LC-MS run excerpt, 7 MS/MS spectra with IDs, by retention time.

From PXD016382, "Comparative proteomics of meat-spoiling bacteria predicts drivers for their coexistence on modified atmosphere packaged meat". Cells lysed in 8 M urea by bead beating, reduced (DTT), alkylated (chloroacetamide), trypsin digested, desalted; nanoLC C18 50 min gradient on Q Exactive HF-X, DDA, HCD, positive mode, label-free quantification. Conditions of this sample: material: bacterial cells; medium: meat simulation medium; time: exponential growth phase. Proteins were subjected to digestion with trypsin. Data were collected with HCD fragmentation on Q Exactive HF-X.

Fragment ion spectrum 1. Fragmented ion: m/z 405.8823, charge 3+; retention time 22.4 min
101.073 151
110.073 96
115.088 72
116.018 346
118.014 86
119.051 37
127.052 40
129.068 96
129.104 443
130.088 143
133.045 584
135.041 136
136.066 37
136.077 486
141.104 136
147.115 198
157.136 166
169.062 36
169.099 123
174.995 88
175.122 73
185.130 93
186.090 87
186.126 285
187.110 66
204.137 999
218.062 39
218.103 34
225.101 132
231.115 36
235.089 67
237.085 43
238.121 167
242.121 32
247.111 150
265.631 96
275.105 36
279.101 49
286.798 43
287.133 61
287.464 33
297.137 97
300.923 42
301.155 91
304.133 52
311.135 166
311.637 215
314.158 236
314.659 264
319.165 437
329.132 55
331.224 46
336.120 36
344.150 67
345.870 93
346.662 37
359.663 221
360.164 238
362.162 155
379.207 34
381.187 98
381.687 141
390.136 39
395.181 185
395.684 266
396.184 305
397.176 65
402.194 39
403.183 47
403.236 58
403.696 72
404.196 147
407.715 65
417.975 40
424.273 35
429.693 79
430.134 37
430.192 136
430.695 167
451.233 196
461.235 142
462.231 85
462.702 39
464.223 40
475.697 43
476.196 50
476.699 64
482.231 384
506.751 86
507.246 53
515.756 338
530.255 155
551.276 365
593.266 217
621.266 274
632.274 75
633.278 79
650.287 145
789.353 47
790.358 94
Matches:
#1 LAESPEQERR selected as M+1 (85%)
#2 other (15%)
Calculated mass: 1213.6051 Da; Matched intensity: 12%; From protein: Nuclease SbcCD subunit C (RAK27_05725, A0AAW9JS82); Species: Carnobacterium maltaromaticum
Ion assignments: y1 175.122, y2 331.224, y6 2+ 407.715, y7 2+ 451.233, y8 2+ 515.756, y9 2+ 551.276, b2 185.130, y8-H2O 2+ 506.751, y8-NH3 2+ 507.246, a2 157.136, imm. Q 101.073

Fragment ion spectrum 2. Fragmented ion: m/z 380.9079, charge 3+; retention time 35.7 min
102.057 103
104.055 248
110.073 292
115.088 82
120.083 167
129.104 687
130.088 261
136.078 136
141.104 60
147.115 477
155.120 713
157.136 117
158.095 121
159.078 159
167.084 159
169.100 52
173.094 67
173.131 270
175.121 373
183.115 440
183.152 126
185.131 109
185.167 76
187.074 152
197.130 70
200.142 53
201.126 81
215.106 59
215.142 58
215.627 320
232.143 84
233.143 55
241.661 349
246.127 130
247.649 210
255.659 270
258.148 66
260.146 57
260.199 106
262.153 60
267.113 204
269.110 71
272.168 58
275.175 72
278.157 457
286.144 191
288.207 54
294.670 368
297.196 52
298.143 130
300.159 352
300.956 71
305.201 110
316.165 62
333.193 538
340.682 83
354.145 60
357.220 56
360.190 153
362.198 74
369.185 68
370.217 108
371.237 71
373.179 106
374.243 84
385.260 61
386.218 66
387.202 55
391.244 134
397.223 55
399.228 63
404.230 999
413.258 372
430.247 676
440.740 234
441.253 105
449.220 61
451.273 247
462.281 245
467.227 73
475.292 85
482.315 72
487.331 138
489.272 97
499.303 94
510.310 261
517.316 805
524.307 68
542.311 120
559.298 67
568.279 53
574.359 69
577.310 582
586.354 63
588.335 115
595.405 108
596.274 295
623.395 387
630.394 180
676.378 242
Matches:
#1 AKGGVPIIATGR selected as M+1 (99%)
Calculated mass: 1138.6822 Da; Matched intensity: 29%; From protein: Cof-type HAD-IIB family hydrolase (RAK27_00680, A0AAW9JXT6); Species: Carnobacterium maltaromaticum
Ion assignments: y1 175.121, y2 232.143, y3 333.193, y4 404.230, y5 517.316, b2 200.142, b5 413.258, b6 510.310, b6 2+ 255.659, b7 623.395, y1-NH3 158.095, y3-NH3 316.165, y4-H2O 386.218, y4-NH3 387.202, y5-H2O 499.303, b2-NH3 183.115, b3-H2O 2+ 120.083, a5 385.260, a6 482.315, a7 595.405

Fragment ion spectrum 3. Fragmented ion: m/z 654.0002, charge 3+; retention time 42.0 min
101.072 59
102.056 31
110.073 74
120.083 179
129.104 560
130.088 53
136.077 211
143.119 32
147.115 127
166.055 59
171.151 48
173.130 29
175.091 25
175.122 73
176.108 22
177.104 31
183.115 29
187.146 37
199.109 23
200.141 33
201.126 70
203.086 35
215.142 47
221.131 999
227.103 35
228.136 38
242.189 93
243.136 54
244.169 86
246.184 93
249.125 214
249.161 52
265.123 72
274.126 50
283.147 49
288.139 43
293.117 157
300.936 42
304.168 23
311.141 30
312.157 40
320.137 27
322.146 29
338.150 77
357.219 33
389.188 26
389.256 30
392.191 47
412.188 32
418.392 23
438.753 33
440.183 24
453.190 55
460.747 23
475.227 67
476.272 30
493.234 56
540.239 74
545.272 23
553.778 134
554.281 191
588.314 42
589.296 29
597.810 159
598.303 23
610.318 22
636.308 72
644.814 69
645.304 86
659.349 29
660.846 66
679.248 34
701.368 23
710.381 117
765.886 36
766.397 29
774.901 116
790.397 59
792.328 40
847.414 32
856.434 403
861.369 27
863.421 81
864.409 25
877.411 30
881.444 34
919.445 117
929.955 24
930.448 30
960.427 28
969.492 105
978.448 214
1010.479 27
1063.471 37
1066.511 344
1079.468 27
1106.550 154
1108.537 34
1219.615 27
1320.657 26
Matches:
#1 TFYEVTIKN[Deamidated]GSNETEVK (95%)
Calculated mass: 1958.9473 Da; Precursor error: +16.0 ppm; Matched intensity: 60%; From protein: PepSY domain-containing protein (RAK27_13090, A0AAW9JVG5); Species: Carnobacterium maltaromaticum
Ion assignments: y1 147.115, y2 246.184, y4 476.272, y8 863.421, y9 978.448, y10 1106.550, y10 2+ 553.778, y11 1219.615, y11 2+ 610.318, y12 1320.657, y12 2+ 660.846, y13 2+ 710.381, y14 2+ 774.901, y15 2+ 856.434, y16 2+ 929.955, b2 249.125, b3 412.188, y1-H2O 129.104, y1-NH3 130.088, y3-H2O 357.219, y9-H2O 960.427, y10-NH3 2+ 545.272, y13-H2O 2+ 701.368, y14-H2O 2+ 765.886, y14-NH3 2+ 766.397, y15-H2O 2+ 847.414, a2 221.131, internal-VT-CO 173.130, internal-VT-H2O 183.115, internal-TI-CO 187.146, internal-VT 201.126, internal-TI 215.142, internal-IK 242.189, internal-YE-CO 265.123, internal-FY-CO 283.147, internal-YE 293.117, internal-FY 311.141, internal-YEVT 493.234, imm. E 102.056, imm. F 120.083, imm. Y 136.077

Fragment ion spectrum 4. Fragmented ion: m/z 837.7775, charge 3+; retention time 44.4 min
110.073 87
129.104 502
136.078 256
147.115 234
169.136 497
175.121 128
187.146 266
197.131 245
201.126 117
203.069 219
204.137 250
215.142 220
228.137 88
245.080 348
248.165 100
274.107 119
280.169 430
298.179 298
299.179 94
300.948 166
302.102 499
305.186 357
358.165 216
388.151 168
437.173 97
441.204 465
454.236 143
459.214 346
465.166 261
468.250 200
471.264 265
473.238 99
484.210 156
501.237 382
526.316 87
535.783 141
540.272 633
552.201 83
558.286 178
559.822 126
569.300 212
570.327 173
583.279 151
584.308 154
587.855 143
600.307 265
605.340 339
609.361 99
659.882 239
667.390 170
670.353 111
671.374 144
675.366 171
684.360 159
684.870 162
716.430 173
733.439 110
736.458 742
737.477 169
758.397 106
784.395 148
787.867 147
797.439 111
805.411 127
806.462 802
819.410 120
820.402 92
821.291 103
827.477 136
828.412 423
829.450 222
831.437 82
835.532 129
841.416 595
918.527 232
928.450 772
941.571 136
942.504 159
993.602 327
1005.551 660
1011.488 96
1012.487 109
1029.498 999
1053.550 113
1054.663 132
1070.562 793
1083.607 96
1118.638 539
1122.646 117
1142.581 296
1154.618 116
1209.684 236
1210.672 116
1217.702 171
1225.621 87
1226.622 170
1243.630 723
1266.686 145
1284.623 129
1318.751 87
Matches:
#1 SDANLVKVDQPVTLTSGNTTYTGK selected as M+2 (99%)
Calculated mass: 2508.2708 Da; Matched intensity: 43%; From protein: HlyD family efflux transporter periplasmic adaptor subunit (RAK27_02255, A0AAW9JQ85); Species: Carnobacterium maltaromaticum
Ion assignments: y1 147.115, y2 204.137, y3 305.186, y4 468.250, y5 569.300, y6 670.353, y7 784.395, y8 841.416, y9 928.450, y10 1029.498, y11 1142.581, y12 1243.630, b2 203.069, b3 274.107, b4 388.151, b5 501.237, b6 600.307, b8 827.477, b9 942.504, b10 1070.562, b10 2+ 535.783, b11 2+ 584.308, b12 1266.686, y1-H2O 129.104, y10-H2O 1011.488, y12-H2O 1225.621, b5-NH3 484.210, b6-NH3 583.279, b13-H2O 2+ 675.366, precursor-NH3 3+ 831.437, internal-PVT-H2O 280.169, internal-PVT 298.179, internal-KVDQ 471.264, imm. Y 136.078, y10-H2O M+1 1012.487, y12-H2O M+1 1226.622

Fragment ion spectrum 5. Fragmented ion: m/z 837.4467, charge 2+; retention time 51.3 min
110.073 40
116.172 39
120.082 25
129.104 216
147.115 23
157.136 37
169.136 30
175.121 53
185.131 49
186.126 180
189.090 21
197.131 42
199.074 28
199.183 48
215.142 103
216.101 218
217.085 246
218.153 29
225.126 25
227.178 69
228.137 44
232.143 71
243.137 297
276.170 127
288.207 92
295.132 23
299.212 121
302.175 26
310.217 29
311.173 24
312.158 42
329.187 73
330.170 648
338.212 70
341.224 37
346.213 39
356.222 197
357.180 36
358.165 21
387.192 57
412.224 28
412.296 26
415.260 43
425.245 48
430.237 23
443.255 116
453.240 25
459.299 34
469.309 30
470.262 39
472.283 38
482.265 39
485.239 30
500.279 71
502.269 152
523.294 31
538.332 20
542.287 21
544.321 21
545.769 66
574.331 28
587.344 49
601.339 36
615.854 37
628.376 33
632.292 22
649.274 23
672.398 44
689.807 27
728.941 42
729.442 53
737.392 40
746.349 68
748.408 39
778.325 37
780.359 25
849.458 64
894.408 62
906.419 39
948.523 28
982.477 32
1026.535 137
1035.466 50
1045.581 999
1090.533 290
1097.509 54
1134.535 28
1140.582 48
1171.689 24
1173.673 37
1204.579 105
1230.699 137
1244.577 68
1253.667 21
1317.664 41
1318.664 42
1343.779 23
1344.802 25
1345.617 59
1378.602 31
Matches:
#1 ELILNPVNTEM[Oxidation]DIR selected as M+1 (99%)
Calculated mass: 1671.8502 Da; Matched intensity: 23%; From protein: Thymidylate kinase (tmk, A0AAW9JV13); Species: Carnobacterium maltaromaticum
Ion assignments: y1 175.121, y2 288.207, y6 780.359, y7 894.408, y9 1090.533, y9 2+ 545.769, y10 1204.579, y11 1317.664, b2 243.137, b3 356.222, b4 469.309, y9-CH4SO 1026.535, y10-CH4SO 1140.582, y11-CH4SO 1253.667, b2-H2O 225.126, b3-H2O 338.212, a2 215.142, y11 M+1 1318.664

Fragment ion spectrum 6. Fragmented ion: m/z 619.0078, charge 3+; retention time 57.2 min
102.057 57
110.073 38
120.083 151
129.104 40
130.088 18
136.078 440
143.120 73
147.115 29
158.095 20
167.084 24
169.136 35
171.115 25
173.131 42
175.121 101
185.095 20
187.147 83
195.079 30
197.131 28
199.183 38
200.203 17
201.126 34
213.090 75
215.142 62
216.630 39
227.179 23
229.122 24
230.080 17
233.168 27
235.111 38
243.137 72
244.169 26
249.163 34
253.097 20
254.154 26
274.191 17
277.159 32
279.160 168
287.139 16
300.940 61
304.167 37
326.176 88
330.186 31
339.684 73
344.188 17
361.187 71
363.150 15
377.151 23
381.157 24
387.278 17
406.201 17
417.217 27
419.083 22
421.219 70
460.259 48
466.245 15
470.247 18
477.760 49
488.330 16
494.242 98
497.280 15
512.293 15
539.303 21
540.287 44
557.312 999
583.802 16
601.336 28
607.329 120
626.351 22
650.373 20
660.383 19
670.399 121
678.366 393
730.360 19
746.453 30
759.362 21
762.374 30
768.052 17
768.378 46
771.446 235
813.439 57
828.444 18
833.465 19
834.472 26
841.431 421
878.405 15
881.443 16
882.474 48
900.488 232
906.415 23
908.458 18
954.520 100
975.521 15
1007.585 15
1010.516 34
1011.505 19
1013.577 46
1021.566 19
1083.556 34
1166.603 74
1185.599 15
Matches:
#1 HDQILAYIETLPVGER selected as M+1 (99%)
Calculated mass: 1852.9683 Da; Matched intensity: 77%; From protein: DRTGG domain-containing protein (RAK27_06340, A0AAW9JXN8); Species: Carnobacterium maltaromaticum
Ion assignments: y1 175.121, y2 304.167, y3 361.187, y4 460.259, y5 557.312, y5 2+ 279.160, y6 670.399, y7 771.446, y8 900.488, y9 1013.577, b2 253.097, b3 381.157, b4 494.242, b5 607.329, b6 678.366, b6 2+ 339.684, b7 841.431, b7 2+ 421.219, b8 954.520, b8 2+ 477.760, b9 1083.556, y1-NH3 158.095, y2-NH3 287.139, y5-H2O 539.303, y5-NH3 540.287, y8-H2O 882.474, b3-H2O 363.150, b10-H2O 1166.603, b10-H2O 2+ 583.802, a4 466.245, a6 650.373, a7 813.439, internal-PV-CO 169.136, internal-TL-CO 187.147, internal-PV 197.131, internal-IL-CO 199.183, internal-TL 215.142, internal-IL 227.179, internal-AY 235.111, internal-IE 243.137, internal-YI-CO 249.163, internal-PVG 254.154, internal-YI 277.159, internal-IET-H2O 326.176, internal-IET 344.188, internal-YIE 406.201, imm. E 102.057, imm. H 110.073, imm. Y 136.078

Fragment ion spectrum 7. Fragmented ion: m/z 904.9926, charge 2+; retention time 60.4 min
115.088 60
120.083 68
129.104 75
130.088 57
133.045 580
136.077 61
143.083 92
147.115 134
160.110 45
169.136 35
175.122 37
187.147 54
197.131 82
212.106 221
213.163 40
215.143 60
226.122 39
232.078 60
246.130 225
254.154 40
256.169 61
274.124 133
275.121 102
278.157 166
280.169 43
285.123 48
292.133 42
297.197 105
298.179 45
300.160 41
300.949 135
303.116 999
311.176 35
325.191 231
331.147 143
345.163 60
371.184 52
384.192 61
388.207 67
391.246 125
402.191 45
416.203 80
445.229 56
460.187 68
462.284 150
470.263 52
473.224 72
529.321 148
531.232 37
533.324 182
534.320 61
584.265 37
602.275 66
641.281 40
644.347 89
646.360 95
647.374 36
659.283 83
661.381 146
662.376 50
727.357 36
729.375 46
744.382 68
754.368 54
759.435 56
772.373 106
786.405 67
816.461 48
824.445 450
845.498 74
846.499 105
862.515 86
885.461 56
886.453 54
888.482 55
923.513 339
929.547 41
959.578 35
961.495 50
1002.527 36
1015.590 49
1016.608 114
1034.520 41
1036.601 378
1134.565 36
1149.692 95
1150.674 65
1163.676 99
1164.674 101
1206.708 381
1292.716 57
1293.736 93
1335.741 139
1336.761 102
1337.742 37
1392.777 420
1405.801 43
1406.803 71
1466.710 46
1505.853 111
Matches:
#1 AAC[Carbamidomethyl]LGEGLLVYQAALMK selected as M+1 (99%)
Calculated mass: 1806.9372 Da; Matched intensity: 64%; From protein: DegV family protein (RAK27_17115, A0AAW9K973); Species: Carnobacterium maltaromaticum
Ion assignments: y1 147.115, y2 278.157, y3 391.246, y4 462.284, y5 533.324, y6 661.381, y7 824.445, y8 923.513, y9 1036.601, y10 1149.692, y11 1206.708, y12 1335.741, y13 1392.777, y14 1505.853, b2 143.083, b3 303.116, b4 416.203, b5 473.224, b6 602.275, b7 659.283, b8 772.373, b9 885.461, y1-H2O 129.104, y1-NH3 130.088, y6-NH3 644.347, b7-H2O 641.281, b8-H2O 754.368, a2 115.088, a3 275.121, a4 388.207, a5 445.229, a8 744.382, internal-LV 213.163, internal-AC[Carbamidomethyl] 232.078, internal-C[Carbamidomethyl]L-CO 246.130, internal-AAL 256.169, internal-C[Carbamidomethyl]L 274.124, internal-YQ 292.133, internal-LGE 300.160, internal-C[Carbamidomethyl]LG 331.147, internal-AC[Carbamidomethyl]L 345.163, imm. C(cam) 133.045, imm. Y 136.077